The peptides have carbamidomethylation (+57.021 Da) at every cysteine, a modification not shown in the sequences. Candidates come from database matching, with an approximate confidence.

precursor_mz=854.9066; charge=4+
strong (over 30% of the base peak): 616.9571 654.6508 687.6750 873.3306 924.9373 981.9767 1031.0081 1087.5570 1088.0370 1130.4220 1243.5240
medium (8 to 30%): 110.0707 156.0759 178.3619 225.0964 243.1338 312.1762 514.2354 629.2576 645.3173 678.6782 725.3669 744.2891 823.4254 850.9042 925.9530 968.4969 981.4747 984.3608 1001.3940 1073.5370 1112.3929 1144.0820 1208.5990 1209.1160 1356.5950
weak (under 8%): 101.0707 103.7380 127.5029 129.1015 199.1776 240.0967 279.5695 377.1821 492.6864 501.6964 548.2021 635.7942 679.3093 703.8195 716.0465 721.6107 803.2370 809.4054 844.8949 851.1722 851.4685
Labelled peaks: 156.0759 y1 +H, 312.1762 y2 +R, 514.2354 y4 +SD, 629.2576 y5 +D, 744.2891 y6 +D, 873.3306 y7 +E, 1001.3940 y8 +Q, 1130.4220 y9 +E, 1243.5240 y10 +I, 1356.5950 y11 +I, 225.0964 b2 +SH, 823.4254 b7, 924.9373 b17 2+, 616.9571 b17 3+, 981.4747 b18 2+ +I, 654.6508 b18 3+, 1031.0081 b19 2+ +V, 687.6750 b19 3+, 1087.5570 b20 2+ +I, 725.3669 b20 3+, 1144.0820 b21 2+ +I, 1208.5990 b22 2+ +E, 984.3608 y8-NH3, 492.6864 y8-NH3 2+, 243.1338 int. IE, 101.0707 imm(Q), 110.0707 imm(H), 981.9767 b18 2+ M+1
Peptide candidates:
  SHEQKGRHQHGSHGGLDIVIIEQEDDSDRH	90%
Modifications: none | Intensity explained: 75% | Backbone bonds with an ion: 14 of 29 | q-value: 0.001 | Organism: Homo sapiens | Neutral mass: 3415.597 Da | Cleavage: one end was not made by the enzyme | Residues the ladder does not order: S1-H2, E3-R7, H8-D17, S27-D28

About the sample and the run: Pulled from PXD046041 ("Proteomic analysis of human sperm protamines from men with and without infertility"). In terms of species, the sample is from Homo sapiens. The sample: material: sperm; extract: acid-extracted protamines, gel bands of protamine 1 and 2. Digestion was done with chymotrypsin. Mass spectrometer used: Orbitrap Fusion Lumos.